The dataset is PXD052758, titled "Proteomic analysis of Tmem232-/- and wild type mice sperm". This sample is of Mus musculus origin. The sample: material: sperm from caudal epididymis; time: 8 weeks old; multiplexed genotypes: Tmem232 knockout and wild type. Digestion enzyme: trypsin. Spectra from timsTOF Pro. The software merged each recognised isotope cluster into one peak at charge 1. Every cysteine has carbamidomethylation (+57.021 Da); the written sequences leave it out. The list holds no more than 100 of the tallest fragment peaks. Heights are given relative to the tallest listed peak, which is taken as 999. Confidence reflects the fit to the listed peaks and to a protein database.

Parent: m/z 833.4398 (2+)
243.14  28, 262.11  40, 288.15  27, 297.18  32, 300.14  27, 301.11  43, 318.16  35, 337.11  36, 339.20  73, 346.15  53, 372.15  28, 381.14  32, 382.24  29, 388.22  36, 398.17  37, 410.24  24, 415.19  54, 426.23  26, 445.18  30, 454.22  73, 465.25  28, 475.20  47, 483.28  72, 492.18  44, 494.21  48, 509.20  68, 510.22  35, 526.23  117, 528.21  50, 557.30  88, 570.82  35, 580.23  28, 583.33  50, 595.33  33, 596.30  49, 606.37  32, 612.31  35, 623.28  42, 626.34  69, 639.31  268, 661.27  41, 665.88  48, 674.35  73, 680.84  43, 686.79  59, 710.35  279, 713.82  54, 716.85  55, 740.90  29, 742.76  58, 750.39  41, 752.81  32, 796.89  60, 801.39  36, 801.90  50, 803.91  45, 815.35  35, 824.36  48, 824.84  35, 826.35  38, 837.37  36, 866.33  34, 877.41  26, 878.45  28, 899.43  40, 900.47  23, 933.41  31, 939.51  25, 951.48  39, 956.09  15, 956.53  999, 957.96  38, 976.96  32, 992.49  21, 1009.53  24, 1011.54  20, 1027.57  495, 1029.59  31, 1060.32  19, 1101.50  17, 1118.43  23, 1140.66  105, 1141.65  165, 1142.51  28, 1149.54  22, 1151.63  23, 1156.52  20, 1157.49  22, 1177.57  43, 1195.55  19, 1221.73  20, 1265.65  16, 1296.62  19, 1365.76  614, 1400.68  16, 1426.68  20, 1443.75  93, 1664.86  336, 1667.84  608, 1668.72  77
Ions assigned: 583.33 [y5]; 956.53 [y8]; 1027.57 [y9]; 1140.66 [y10]; 570.82 [y10 2+]; 1365.76 [y12]; 740.90 [y13 2+]; 301.11 [b3]; 398.17 [b4]; 526.23 [b5]; 639.31 [b6]; 710.35 [b7]; 939.51 [y8-NH3]; 626.34 [y11-NH3 2+]; 381.14 [b4-NH3]; 509.20 [b5-NH3]; 680.84 [b13-H2O 2+]; 339.20 [int PQI]; 410.24 [int PQIA]; 612.31 [int PYLTH]
Top hit: ANDPQIAPYLTHGLR [0.99]
Calculated monoisotopic mass: 1664.8635 Da
Share of listed intensity explained: 46%
Cleavages seen: 7 of 14
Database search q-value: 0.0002
Protein's organism: Mus musculus